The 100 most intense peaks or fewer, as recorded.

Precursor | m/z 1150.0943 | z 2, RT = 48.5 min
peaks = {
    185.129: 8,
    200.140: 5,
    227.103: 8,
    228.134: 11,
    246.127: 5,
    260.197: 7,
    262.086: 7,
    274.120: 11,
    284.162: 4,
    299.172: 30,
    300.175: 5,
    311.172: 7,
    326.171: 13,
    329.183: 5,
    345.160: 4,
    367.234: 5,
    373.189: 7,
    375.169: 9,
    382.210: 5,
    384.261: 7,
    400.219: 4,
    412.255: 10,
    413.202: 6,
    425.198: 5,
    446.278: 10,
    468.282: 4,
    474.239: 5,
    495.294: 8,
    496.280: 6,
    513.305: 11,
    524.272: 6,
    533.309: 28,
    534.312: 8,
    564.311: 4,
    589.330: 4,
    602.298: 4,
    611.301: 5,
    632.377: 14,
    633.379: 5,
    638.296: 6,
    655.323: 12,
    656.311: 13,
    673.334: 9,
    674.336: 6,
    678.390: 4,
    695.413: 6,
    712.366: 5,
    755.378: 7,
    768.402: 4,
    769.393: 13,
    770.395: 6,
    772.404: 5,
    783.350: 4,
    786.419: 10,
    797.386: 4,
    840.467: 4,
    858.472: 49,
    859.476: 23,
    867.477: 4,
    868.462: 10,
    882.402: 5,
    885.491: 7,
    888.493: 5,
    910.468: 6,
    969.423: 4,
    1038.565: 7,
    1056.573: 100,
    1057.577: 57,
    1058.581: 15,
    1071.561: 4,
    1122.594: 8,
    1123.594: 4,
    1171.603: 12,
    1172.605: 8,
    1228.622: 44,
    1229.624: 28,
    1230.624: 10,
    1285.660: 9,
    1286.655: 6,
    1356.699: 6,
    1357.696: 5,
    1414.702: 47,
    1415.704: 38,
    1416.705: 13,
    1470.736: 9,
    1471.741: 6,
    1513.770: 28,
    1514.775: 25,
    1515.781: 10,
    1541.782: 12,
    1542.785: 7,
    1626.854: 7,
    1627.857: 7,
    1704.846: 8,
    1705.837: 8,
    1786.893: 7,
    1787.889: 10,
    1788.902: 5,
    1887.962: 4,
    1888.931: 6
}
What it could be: {"ALNLTC[Carbamidomethyl]IVWGDPTPEVSWLK": "confident, 99%"}
PTMs: carbamidomethylation on C6 | Molecular formula: C106H163N25O30S | Calculated monoisotopic mass: 2298.1718 Da | Error: +1.0 ppm | Explained intensity: 82% | Cleavages seen: 15 of 19 | Precursor neutral mass: 2298.174 Da | Residues the ladder does not order: A1-L2, P12-T13, P14-E15, L19-K20
Peak annotations: {"1056.57": "y_9", "1057.58": "y_9 13C", "858.47": "y_7", "1414.70": "y_12", "1228.62": "y_11", "1415.70": "y_12 13C", "299.17": "b_3", "533.31": "y_4", "1513.77": "y_13", "1229.62": "y_11 13C", "1514.78": "y_13 13C", "859.48": "y_7 13C", "1058.58": "y_9 13C2", "632.38": "y_5", "326.17": "int. PEV", "1416.71": "y_12 13C2", "656.31": "b_6-NH3", "769.39": "b_7-NH3", "1171.60": "y_10", "655.32": "b_6-H2O", "274.12": "int. C[Carbamidomethyl]I", "228.13": "int. LN", "513.31": "b_5", "412.26": "b_4", "446.28": "y_3", "1515.78": "y_13 13C2", "786.42": "b_7", "1230.62": "y_11 13C2", "1787.89": "y_15 13C", "868.46": "b_8-NH3", "375.17": "int. LTC[Carbamidomethyl]", "673.33": "b_6", "534.31": "y_4 13C", "185.13": "b_2", "227.10": "int. PE", "495.29": "b_5-H2O", "1172.61": "y_10 13C", "1627.86": "y_14 13C", "885.49": "b_8", "384.26": "a_4", "311.17": "int. NLT-H2O", "1786.89": "y_15", "373.19": "int. C[Carbamidomethyl]IV", "1038.57": "y_9-H2O", "260.20": "y_2", "262.09": "int. TC[Carbamidomethyl]", "1626.85": "y_14", "524.27": "int. PTPEV", "496.28": "b_5-NH3", "674.34": "b_6 13C", "770.40": "b_7-NH3 13C", "413.20": "int. PEVS", "633.38": "y_5 13C", "246.13": "int. C[Carbamidomethyl]I-CO", "611.30": "int. PTPEVS", "200.14": "int. LN-CO", "329.18": "int. NLT", "712.37": "int. PEVSWL", "474.24": "int. TC[Carbamidomethyl]IV", "300.18": "b_3 13C", "1788.90": "y_15 13C2", "768.40": "b_7-H2O", "867.48": "b_8-H2O", "1071.56": "b_9", "840.47": "y_7-H2O"}
Further peaks fit a co-eluting peptide: GTC[Carbamidomethyl]NYYANAYSFWLATIER (2+), giving y_5 589.33, y_7 888.49, y_9 1122.59, y_10 1285.66, y_11 1356.70, y_12 1470.74, y_13 1541.78, y_14 1704.85

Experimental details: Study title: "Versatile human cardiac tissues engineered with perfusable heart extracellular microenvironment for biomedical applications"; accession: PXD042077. This sample is of Sus scrofa domesticus origin. Sample details: material: decellularized heart extracellular matrix hydrogel. The proteins had been digested by trypsin. MS2 spectra: HCD, acquired on Q Exactive HF.